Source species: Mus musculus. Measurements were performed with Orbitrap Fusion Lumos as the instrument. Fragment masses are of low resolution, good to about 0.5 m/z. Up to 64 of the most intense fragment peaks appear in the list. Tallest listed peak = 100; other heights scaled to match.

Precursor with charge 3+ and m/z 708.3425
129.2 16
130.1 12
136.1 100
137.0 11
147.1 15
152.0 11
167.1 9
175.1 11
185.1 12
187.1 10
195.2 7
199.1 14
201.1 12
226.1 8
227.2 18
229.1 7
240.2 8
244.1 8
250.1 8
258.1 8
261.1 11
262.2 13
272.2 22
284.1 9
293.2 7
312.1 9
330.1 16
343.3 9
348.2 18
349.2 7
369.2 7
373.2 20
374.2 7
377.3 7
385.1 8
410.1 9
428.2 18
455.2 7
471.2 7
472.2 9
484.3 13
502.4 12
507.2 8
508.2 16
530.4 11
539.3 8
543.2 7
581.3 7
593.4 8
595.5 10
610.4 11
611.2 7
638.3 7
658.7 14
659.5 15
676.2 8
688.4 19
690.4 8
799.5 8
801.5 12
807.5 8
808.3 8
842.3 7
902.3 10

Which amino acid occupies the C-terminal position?
That is lysine (K).

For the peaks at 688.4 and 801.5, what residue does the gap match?
For a gap of 113.1, the match is leucine or isoleucine (L/I), with residue mass 113.1.

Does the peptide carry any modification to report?
Yes, modified as follows: phosphorylation on S6.

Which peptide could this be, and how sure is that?
1) LLQEGS[Phospho]PSDITTLSVEPEK (85%)
2) LLQEGSPS[Phospho]DITTLSVEPEK (10%)

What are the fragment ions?
ion	m/z
y1-H2O	129.2
y1	147.1
y3^2	187.1
b2	227.2
y3	373.2
y3 iso1	374.2
b9-H3PO4^2	455.2
b4 or y4-H2O	484.3
y4 or y9^2	502.4
b6-H3PO4	610.4
y6	688.4
b6-H2O	690.4
y7	801.5

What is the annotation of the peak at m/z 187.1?
That peak, m/z 187.1, is y3^2: the last 3 residues (PEK), charge 2+.

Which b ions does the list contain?
b2.